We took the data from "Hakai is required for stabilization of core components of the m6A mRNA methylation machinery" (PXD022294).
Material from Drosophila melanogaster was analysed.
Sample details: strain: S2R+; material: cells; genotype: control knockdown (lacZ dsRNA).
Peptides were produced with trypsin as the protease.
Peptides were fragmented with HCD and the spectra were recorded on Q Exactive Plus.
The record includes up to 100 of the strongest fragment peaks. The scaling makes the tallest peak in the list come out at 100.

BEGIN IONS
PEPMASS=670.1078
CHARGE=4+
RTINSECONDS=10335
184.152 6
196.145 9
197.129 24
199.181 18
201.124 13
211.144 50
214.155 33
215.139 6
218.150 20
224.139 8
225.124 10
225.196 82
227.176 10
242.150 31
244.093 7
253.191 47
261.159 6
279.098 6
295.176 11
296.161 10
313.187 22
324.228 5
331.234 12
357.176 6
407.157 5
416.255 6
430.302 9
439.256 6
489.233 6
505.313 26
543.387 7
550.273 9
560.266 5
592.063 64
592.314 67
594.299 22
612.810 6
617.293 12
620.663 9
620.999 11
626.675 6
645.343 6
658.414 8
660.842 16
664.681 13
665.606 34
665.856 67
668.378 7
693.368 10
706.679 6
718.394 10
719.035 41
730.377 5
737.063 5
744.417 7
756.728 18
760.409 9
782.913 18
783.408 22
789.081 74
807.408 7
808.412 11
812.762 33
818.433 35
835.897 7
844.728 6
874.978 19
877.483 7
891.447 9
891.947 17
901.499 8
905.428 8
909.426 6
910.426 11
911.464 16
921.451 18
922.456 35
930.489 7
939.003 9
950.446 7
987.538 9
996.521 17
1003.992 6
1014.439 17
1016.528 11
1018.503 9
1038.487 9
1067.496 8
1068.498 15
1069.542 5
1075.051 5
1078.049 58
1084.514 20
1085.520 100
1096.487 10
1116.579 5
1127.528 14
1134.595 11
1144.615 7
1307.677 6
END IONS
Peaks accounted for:
218.15: y2
331.23: y3
430.30: y4
543.39: y5
658.41: y6
901.50: y8
1016.53: y9
1144.62: y10
1307.68: y11
718.39: y12^2
782.91: y13^2
818.43: y14^2
874.98: y15^2
939.00: y16^2
996.52: y17^2
664.68: y17^3
1078.05: y18^2
719.04: y18^3
1134.60: y19^2
756.73: y19^3
789.08: y20^3
592.06: y20^4
812.76: y21^3
242.15: b2
313.19: b3
201.12: y2-NH3
645.34: y11-H2O^2
930.49: y16-NH3^2
1069.54: y18-NH3^2
224.14: b2-H2O
225.12: b2-NH3
295.18: b3-H2O
296.16: b3-NH3
505.31: b5-H2O
668.38: b6-H2O
783.41: b7-H2O
911.46: b8-H2O
214.16: a2
665.61: precursor-H2O^4
665.86: precursor-NH3^4
211.14: int(PI)
244.09: int(DQ)
279.10: int(YD)
357.18: int(DQL)
407.16: int(YDQ)
489.23: int(PIYD)
617.29: int(PIYDQ)
730.38: int(PIYDQL)
592.31: y20^4 M+1
Sequence: QLAPIYDQLAEKYKDNEDIVIAK
Chance of being right: 99%
Close rivals: none found
Calculated monoisotopic mass: 2676.4010 Da | Mass error: +0.4 ppm | Explained intensity: 58% | Backbone bonds with an ion: 19 of 22 | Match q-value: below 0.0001 | Protein: Protein disulfide-isomerase (Pdi, P54399) | Location: 402-424 | Order not shown by the fragments: Q1-L2, N16-E17, A22-K23